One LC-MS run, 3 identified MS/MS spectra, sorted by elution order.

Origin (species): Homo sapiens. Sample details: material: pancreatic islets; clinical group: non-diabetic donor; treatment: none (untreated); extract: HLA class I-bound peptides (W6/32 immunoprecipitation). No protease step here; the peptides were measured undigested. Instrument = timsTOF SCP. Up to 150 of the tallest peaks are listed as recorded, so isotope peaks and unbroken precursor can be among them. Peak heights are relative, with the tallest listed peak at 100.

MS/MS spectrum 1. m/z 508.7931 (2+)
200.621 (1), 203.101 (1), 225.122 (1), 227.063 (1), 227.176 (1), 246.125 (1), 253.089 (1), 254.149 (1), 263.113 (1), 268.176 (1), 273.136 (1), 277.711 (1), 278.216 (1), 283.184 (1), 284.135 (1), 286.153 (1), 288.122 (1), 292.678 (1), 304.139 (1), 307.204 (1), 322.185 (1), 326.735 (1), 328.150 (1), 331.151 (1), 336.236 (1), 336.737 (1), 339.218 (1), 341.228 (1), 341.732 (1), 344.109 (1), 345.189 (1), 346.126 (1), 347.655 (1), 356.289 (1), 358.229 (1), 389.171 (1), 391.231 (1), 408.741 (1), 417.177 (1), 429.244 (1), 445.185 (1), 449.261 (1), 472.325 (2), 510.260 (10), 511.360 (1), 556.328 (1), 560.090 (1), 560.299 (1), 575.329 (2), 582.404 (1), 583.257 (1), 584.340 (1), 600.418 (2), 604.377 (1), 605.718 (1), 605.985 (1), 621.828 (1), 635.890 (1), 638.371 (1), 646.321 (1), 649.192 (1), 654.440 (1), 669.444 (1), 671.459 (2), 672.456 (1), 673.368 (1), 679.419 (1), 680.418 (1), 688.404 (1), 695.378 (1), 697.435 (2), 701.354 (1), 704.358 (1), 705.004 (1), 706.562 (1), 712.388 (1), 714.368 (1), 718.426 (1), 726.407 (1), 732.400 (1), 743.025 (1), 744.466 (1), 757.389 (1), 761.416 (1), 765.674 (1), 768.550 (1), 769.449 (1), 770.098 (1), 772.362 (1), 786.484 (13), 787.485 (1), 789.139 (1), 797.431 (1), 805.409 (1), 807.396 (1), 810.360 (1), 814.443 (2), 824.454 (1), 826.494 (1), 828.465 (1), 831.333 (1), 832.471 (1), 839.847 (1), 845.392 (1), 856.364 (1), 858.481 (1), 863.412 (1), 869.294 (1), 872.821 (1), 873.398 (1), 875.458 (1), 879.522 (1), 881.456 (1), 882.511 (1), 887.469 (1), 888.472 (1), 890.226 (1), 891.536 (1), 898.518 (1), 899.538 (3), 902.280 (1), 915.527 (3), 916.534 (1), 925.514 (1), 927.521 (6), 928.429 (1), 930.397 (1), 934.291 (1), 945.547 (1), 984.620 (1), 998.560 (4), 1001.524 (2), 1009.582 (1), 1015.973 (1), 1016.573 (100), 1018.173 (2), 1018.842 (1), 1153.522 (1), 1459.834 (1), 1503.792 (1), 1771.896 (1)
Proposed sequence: TEDAKRLIA, 99%
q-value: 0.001
Protein's organism: Homo sapiens
Assignments: 203.101 (a2) | 273.136 (b5²⁺) | 336.236 (y6²⁺) | 346.126 (b3) | 449.261 (y8-H2O²⁺) | 472.325 (y4) | 600.418 (y5) | 654.440 (y6-NH3) | 671.459 (y6) | 672.456 (y6 isotope) | 673.368 (a6) | 701.354 (b6) | 769.449 (y7-NH3) | 786.484 (y7) | 787.485 (y7 isotope) | 814.443 (b7) | 899.538 (a8) | 915.527 (y8) | 916.534 (y8 isotope) | 927.521 (b8) | 1016.573 (precursor)

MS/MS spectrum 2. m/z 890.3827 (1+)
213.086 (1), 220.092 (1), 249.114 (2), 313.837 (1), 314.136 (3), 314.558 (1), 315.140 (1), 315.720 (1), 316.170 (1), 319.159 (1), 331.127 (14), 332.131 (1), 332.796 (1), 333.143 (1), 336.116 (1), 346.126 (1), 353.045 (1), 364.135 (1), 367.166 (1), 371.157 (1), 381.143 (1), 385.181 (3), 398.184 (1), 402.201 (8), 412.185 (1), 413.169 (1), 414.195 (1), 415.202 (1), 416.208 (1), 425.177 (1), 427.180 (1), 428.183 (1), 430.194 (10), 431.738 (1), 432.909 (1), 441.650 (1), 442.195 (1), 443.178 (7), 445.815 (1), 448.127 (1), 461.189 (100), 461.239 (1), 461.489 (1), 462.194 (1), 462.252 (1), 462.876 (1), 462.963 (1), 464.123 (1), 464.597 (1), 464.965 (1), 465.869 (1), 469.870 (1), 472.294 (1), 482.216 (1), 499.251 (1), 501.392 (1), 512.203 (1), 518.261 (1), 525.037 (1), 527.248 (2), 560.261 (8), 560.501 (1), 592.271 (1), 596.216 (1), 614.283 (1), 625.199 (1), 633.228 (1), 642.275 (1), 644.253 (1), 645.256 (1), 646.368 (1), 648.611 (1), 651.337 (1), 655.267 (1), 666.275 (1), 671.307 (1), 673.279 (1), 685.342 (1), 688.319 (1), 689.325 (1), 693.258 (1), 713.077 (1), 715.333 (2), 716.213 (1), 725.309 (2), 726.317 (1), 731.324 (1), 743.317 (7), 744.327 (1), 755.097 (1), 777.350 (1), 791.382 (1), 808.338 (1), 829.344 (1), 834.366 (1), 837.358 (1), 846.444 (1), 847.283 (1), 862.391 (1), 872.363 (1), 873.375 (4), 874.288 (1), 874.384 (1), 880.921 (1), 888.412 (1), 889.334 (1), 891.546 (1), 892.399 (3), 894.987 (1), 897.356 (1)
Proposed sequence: SDQVPDTE, 99%
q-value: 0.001
Assignments: 213.086 (int(PD)) | 249.114 (y2) | 314.136 (int(PDT)) | 315.140 (int(PDT) isotope) | 331.127 (b3) | 332.131 (b3 isotope) | 346.126 (y3-H2O) | 364.135 (y3) | 402.201 (a4) | 412.185 (b4-H2O) | 413.169 (b4-NH3) | 430.194 (b4) | 443.178 (y4-H2O) | 461.189 (y4) | 462.194 (y4 isotope) | 499.251 (a5) | 527.248 (b5) | 560.261 (y5) | 614.283 (a6) | 642.275 (b6) | 688.319 (y6) | 715.333 (a7) | 725.309 (b7-H2O) | 726.317 (b7-H2O isotope) | 743.317 (b7) | 744.327 (b7 isotope) | 872.363 (precursor-H2O)

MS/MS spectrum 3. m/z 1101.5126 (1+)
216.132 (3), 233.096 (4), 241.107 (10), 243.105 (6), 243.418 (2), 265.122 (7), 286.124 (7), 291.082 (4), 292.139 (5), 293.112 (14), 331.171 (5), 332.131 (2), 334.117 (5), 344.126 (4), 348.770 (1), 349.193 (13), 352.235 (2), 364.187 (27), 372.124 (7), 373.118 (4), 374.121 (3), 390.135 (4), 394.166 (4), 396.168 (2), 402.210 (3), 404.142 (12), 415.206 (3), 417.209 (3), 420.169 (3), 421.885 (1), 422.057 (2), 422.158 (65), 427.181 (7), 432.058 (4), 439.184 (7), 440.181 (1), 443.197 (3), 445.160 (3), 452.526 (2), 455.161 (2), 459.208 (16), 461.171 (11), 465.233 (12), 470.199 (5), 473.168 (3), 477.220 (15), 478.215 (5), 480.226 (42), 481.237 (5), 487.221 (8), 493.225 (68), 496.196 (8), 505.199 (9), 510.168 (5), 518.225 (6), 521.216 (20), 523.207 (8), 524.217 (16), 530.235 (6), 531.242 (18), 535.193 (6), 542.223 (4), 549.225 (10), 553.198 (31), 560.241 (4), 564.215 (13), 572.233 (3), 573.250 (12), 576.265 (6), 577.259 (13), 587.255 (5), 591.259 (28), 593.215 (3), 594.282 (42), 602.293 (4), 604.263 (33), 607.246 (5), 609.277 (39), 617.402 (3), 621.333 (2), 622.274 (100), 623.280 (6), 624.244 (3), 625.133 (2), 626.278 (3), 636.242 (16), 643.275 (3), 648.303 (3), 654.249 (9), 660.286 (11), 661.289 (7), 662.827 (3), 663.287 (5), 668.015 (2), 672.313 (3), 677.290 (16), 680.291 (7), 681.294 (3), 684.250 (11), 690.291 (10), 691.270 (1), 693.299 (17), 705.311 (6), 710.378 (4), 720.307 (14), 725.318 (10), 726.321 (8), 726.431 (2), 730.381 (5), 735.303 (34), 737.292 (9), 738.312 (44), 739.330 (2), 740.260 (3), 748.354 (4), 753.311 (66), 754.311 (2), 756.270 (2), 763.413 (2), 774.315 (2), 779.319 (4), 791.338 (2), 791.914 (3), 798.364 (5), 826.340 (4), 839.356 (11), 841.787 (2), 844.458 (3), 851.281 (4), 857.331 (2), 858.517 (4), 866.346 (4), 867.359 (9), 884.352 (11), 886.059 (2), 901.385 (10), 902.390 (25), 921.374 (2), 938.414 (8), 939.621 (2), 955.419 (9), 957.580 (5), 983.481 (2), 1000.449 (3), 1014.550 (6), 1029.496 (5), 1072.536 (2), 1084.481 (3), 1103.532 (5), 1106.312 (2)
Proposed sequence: TVYEEMMAK, 99%
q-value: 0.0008
Protein's organism: Homo sapiens
Assignments: 265.122 (int(YE-CO)) | 293.112 (int(YE)) | 349.193 (y3) | 364.187 (b3) | 372.124 (int(EEM-H2O)) | 390.135 (int(EEM)) | 404.142 (int(YEE-H2O)) | 422.158 (int(YEE)) | 465.233 (a4) | 480.226 (y4) | 481.237 (y4 isotope) | 493.225 (b4) | 553.198 (int(YEEM)) | 591.259 (y5-H2O) | 594.282 (a5) | 604.263 (b5-H2O) | 609.277 (y5) | 622.274 (b5) | 623.280 (b5 isotope) | 720.307 (y6-H2O) | 725.318 (a6) | 726.321 (a6 isotope) | 735.303 (b6-H2O) | 738.312 (y6) | 753.311 (b6) | 754.311 (b6 isotope) | 866.346 (b7-H2O) | 884.352 (b7) | 901.385 (y7) | 955.419 (b8) | 1000.449 (y8) | 1084.481 (precursor-NH3)